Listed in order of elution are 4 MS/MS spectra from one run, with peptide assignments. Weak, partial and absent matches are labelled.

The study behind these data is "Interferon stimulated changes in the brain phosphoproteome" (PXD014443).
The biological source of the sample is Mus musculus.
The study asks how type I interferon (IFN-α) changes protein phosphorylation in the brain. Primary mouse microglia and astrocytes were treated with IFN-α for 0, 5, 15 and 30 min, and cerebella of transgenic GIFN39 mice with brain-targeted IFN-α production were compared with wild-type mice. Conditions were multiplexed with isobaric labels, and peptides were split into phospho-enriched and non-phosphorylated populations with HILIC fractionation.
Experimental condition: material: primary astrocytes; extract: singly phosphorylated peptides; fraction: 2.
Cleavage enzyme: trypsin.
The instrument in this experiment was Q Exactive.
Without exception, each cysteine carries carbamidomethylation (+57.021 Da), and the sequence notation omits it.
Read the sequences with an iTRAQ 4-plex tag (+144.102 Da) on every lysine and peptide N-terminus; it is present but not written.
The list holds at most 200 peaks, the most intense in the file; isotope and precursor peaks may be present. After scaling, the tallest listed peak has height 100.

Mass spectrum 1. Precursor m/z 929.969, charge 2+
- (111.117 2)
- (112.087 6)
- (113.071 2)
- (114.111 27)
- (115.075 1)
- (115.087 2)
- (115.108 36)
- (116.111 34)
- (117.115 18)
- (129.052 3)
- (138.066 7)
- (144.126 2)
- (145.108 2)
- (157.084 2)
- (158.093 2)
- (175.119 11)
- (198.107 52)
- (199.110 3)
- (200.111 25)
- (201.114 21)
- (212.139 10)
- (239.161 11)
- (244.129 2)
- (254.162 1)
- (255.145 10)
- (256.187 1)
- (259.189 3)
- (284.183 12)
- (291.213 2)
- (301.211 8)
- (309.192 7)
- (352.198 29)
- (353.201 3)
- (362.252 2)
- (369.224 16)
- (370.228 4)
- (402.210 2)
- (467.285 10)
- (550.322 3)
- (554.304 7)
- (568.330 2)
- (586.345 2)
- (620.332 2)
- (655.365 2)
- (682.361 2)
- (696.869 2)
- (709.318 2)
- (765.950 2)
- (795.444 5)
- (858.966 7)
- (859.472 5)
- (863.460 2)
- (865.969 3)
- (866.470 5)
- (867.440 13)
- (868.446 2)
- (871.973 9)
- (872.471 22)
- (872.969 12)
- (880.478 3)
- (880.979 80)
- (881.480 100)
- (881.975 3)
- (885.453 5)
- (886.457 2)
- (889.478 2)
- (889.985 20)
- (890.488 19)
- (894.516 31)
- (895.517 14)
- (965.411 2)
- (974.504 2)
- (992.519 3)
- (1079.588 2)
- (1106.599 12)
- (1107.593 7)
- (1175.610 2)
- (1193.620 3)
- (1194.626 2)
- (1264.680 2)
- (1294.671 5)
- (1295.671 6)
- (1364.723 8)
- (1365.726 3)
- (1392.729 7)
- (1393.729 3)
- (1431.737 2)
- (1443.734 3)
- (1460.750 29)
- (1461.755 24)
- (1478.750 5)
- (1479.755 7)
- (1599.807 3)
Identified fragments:
175.119 → y1 +R
369.224 → y3 +PP
554.304 → y5 +GQ
682.361 → y6 +Q
795.444 → y7 +L
894.516 → y8 +V
1106.599 → y10 +PD
1193.620 → y11 +S
1294.671 → y12 +T
301.211 → b1 +R
965.411 → b7
158.093 → y1-NH3
254.162 → y2-H2O
255.145 → y2-NH3
352.198 → y3-NH3
992.519 → y9-NH3
1175.610 → y11-H2O
1460.750 → y14-H3PO4
467.285 → b3-H3PO4
568.330 → b4-H3PO4
655.365 → b5-H3PO4
867.440 → b7-H3PO4
1079.588 → b9-H3PO4
1264.680 → b11-H3PO4
1392.729 → b12-H3PO4
696.869 → b12-H3PO4^2
880.979 → precursor-H3PO4^2
112.087 → immonium R-NH3
145.108 → whole tag
114.111 → reporter
115.108 → reporter
116.111 → reporter
117.115 → reporter
353.201 → y3-NH3 iso1
370.228 → y3 iso1
868.446 → b7-H3PO4 iso1
881.480 → precursor-H3PO4^2 iso1
881.975 → precursor-H3PO4^2 iso2
895.517 → y8 iso1
1107.593 → y10 iso1
1194.626 → y11 iso1
1295.671 → y12 iso1
1393.729 → b12-H3PO4 iso1
1461.755 → y14-H3PO4 iso1
Top candidate: RPS[Phospho]TSPDVLQGQPPR [highly likely] / RPSTS[Phospho]PDVLQGQPPR [less likely]
Calculated monoisotopic mass: 1857.9220 Da

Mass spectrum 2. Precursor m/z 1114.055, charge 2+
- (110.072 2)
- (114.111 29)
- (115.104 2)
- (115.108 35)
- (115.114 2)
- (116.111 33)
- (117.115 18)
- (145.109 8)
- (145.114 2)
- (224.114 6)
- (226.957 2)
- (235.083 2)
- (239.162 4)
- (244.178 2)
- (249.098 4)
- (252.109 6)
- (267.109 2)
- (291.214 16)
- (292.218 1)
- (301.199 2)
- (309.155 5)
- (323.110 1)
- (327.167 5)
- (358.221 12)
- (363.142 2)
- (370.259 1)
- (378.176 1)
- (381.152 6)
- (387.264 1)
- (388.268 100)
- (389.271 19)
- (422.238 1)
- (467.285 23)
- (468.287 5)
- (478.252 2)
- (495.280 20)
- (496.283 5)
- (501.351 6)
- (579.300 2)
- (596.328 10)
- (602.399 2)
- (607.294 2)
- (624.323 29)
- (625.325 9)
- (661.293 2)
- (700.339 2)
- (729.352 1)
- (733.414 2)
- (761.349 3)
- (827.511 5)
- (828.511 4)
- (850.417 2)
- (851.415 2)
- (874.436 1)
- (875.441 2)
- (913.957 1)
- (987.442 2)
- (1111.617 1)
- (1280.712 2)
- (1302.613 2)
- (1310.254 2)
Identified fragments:
291.214 → y1 +K
388.268 → y2 +P
501.351 → y3 +I
602.399 → y4 +T
827.511 → y7 +PGA
244.178 → b1 +V
358.221 → b2 +N
495.280 → b3 +H
624.323 → b4 +E
850.417 → b6 +PE
370.259 → y2-H2O
1111.617 → y11-H3PO4
478.252 → b3-NH3
607.294 → b4-NH3
1302.613 → b12-H3PO4
700.339 → b13-H3PO4^2
467.285 → a3
596.328 → a4
224.114 → internal NH-CO
249.098 → internal HE-H2O
252.109 → internal NH
267.109 → internal HE
327.167 → internal PGAT
363.142 → internal NHE-H2O
381.152 → internal NHE
110.072 → immonium H
145.109 → whole tag
114.111 → reporter
115.104 → reporter
115.108 → reporter
115.114 → reporter
116.111 → reporter
117.115 → reporter
292.218 → y1 iso1
389.271 → y2 iso1
468.287 → a3 iso1
496.283 → b3 iso1
625.325 → b4 iso1
828.511 → y7 iso1
851.415 → b6 iso1
Top candidate: VNHEPEPASGAS[Phospho]PGATIPK [more likely than not] / VNHEPEPAS[Phospho]GASPGATIPK [less likely]

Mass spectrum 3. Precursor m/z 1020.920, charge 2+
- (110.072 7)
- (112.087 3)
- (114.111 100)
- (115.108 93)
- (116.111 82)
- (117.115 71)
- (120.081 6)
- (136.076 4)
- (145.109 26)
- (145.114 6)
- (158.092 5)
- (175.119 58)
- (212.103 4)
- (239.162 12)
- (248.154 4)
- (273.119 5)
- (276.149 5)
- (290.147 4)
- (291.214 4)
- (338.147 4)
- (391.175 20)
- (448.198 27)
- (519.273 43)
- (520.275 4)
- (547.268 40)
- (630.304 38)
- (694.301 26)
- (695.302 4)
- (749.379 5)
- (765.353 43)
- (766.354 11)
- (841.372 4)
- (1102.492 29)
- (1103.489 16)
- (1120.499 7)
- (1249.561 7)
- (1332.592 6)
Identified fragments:
175.119 → y1 +R
276.149 → b1 +M
391.175 → b2 +D
448.198 → b3 +G
547.268 → b4 +V
158.092 → y1-NH3
630.304 → b5-H2O
248.154 → a1
519.273 → a4
112.087 → immonium R-NH3
145.109 → whole tag
114.111 → reporter
115.108 → reporter
116.111 → reporter
117.115 → reporter
520.275 → a4 iso1
Top candidate: MDGVTAAT[Phospho]M[Oxidation]RS[Phospho]EGAAPR [less likely] / MDGVT[Phospho]AATM[Oxidation]RS[Phospho]EGAAPR [less likely] / MDGVT[Phospho]AAT[Phospho]M[Oxidation]RSEGAAPR [less likely]

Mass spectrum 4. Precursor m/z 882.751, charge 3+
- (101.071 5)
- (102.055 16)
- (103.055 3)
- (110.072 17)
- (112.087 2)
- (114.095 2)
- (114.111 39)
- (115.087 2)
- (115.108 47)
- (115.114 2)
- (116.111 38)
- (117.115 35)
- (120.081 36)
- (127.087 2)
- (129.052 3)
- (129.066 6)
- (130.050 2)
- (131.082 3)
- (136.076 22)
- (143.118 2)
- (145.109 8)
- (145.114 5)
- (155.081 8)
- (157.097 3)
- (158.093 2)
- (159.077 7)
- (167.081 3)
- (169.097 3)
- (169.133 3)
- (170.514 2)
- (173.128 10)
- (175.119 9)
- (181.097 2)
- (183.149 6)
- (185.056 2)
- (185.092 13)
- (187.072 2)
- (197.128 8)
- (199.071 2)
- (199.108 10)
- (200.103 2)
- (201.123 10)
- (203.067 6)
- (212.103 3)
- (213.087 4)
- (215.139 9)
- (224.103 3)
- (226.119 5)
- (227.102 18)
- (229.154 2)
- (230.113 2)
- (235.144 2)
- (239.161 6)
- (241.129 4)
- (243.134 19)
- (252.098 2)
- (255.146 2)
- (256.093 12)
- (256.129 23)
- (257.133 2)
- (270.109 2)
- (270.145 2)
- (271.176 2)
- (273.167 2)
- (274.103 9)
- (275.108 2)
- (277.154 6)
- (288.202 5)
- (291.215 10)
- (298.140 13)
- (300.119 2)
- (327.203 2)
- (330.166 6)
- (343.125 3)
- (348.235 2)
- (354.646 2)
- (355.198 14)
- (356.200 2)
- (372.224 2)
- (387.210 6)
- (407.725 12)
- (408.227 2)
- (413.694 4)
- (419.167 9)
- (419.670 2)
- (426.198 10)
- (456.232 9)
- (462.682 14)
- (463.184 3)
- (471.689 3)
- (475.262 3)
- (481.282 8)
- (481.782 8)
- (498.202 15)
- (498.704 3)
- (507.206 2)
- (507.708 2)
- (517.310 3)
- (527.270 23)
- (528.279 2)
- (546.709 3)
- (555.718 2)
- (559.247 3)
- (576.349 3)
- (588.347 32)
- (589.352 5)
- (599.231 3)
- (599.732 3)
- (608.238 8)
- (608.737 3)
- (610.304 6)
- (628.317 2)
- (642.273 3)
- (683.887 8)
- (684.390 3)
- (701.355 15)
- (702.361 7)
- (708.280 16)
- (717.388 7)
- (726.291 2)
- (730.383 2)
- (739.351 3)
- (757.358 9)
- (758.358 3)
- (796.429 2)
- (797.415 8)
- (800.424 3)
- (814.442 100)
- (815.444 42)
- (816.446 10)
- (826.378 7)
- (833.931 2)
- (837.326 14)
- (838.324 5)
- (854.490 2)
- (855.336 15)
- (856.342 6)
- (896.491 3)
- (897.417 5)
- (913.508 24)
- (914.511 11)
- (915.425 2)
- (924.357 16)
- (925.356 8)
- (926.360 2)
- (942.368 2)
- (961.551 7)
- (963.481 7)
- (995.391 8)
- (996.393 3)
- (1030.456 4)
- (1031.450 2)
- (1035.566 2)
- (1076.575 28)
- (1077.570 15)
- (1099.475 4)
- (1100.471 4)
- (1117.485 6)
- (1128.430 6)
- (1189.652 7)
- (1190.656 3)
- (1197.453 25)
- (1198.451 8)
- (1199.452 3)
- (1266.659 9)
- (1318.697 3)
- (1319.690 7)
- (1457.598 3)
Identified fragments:
288.202 → y2 +RL
517.310 → y4 +QT
588.347 → y5 +A
717.388 → y6 +E
814.442 → y7 +P
407.725 → y7^2
913.508 → y8 +V
1076.575 → y9 +Y
1189.652 → y10 +I
1318.697 → y11 +E
273.167 → b1 +Q
387.210 → b2 +N
726.291 → b5 +S[Phospho]AT
855.336 → b6 +E
942.368 → b7 +S
1128.430 → b9 +AD
1457.598 → b12 +SIE
271.176 → y2-NH3
372.224 → y3-NH3
796.429 → y7-H2O
797.415 → y7-NH3
896.491 → y8-NH3
456.232 → b3-H3PO4
527.270 → b4-H3PO4
628.317 → b5-H3PO4
708.280 → b5-H2O
757.358 → b6-H3PO4
837.326 → b6-H2O
924.357 → b7-H2O
915.425 → b8-H3PO4
995.391 → b8-H2O
1030.456 → b9-H3PO4
1117.485 → b10-H3PO4
1197.453 → b10-H2O
131.082 → internal SA-CO
159.077 → internal SA
169.133 → internal VP-CO
173.128 → internal SI-CO
185.056 → internal DS-H2O
187.072 → internal AD
197.128 → internal VP
199.108 → internal PE-CO
200.103 → internal AQ
201.123 → internal SI
203.067 → internal DS
212.103 → internal QT-H2O
215.139 → internal IE-CO
227.102 → internal PE
230.113 → internal QT
243.134 → internal IE
256.093 → internal SAD-H2O
274.103 → internal SAD
277.154 → internal IY
298.140 → internal PEA
330.166 → internal SIE
426.198 → internal PEAQ
101.071 → immonium Q
102.055 → immonium E
112.087 → immonium R-NH3
136.076 → immonium Y
145.109 → whole tag
114.111 → reporter
115.108 → reporter
115.114 → reporter
116.111 → reporter
117.115 → reporter
275.108 → internal SAD iso1
408.227 → y7^2 iso1
589.352 → y5 iso1
758.358 → b6-H3PO4 iso1
815.444 → y7 iso1
816.446 → y7 iso2
838.324 → b6-H2O iso1
856.342 → b6 iso1
914.511 → y8 iso1
925.356 → b7-H2O iso1
926.360 → b7-H2O iso2
996.393 → b8-H2O iso1
1077.570 → y9 iso1
1190.656 → y10 iso1
1198.451 → b10-H2O iso1
1199.452 → b10-H2O iso2
Top candidate: QNS[Phospho]ATESADSIEIYVPEAQTRL [almost certain]
Calculated monoisotopic mass: 2645.2344 Da